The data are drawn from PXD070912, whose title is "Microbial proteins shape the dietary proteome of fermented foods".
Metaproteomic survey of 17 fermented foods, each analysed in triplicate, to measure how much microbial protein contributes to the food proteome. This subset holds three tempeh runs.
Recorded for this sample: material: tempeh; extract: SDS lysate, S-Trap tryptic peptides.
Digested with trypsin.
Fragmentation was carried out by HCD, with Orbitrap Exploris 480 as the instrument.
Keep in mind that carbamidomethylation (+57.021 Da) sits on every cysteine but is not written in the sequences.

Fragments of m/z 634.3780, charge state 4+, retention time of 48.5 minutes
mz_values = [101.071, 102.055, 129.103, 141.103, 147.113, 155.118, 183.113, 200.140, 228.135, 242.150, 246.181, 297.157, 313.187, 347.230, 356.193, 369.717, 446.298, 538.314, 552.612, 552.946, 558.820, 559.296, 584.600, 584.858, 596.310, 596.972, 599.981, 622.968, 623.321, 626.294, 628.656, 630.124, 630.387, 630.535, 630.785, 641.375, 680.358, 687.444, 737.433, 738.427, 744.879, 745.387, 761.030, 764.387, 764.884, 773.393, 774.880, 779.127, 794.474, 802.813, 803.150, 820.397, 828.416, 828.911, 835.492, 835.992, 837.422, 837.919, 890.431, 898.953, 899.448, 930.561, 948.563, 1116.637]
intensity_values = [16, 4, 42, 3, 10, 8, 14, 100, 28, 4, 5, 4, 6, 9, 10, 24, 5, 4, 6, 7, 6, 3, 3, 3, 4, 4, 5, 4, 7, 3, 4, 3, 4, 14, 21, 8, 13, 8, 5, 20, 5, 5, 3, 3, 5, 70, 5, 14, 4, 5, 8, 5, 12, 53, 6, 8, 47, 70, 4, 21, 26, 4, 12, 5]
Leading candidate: KAPAQQIKPAQLPSKPLPPAQAVR
Probability correct: 90%
Calculated monoisotopic mass: 2533.4857 Da
Precursor error: -1.1 ppm
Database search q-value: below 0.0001
Measured neutral mass: 2533.483 Da
Marked peaks: 200.14 -> b2+; 369.72 -> y7++; 738.43 -> y7+; 101.07 -> imm. Q; 779.13 -> y22+++; 183.11 -> b2-NH3+; 948.56 -> y9+; 641.38 -> y6+; 835.99 -> y16++ isotope; 803.15 -> y23+++ isotope; 835.49 -> y16++; 313.19 -> internal-AQL; 802.81 -> y23+++; 737.43 -> b7+; 297.16 -> internal-PAQ; 630.12 -> p-NH3++++; 584.60 -> y22++++
Apparently also in the isolation window: NLQGENEGEDKGAIVTVK [z=3] - 147.11 -> y1+; 228.14 -> b2+; 246.18 -> y2+; 347.23 -> y3+; 356.19 -> b3+; 446.30 -> y4+; 687.44 -> y7+; 930.56 -> y9+